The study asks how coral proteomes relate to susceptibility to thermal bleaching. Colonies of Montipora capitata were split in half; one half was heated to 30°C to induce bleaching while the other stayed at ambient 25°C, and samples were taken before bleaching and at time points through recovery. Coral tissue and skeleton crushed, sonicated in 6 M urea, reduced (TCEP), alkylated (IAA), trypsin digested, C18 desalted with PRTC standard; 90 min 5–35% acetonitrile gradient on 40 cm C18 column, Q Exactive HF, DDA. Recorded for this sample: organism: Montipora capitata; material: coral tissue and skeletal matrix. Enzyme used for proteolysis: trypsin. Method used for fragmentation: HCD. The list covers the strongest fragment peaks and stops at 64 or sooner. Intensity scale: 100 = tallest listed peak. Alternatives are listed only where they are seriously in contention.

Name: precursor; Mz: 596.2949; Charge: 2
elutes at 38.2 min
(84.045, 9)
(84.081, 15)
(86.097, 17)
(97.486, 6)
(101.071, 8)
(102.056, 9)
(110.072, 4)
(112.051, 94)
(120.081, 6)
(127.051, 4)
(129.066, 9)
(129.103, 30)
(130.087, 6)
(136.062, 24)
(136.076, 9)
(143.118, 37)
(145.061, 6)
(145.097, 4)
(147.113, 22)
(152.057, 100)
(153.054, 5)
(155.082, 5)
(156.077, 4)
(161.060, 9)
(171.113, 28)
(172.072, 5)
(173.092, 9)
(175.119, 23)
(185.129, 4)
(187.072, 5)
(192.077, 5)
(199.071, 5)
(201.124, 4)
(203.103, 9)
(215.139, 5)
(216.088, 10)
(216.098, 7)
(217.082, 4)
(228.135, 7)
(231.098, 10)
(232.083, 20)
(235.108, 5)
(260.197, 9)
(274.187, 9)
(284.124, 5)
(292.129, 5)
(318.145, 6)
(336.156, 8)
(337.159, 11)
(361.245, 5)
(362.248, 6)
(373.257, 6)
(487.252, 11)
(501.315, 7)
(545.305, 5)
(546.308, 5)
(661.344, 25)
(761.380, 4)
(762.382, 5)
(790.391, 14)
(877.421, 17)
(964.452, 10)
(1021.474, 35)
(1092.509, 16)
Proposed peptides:
#1 VAGSSEC[Carbamidomethyl]QVVR: 99%
Theoretical neutral mass: 1190.5714 Da
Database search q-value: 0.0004
Observed mass: 1190.575 Da
Stretches of unproven order: none
Interpreted peaks:
ion	m/z
imm. E-H2O	84.045
imm. Q	101.071
imm. E	102.056
a2	143.118
b2	171.113
y1	175.119
int. AGS	216.098
b3	228.135
y2	274.187
y3	373.257
y4	501.315
y5	661.344
y6	790.391
y7	877.421
y8	964.452
y9	1021.474
y10	1092.509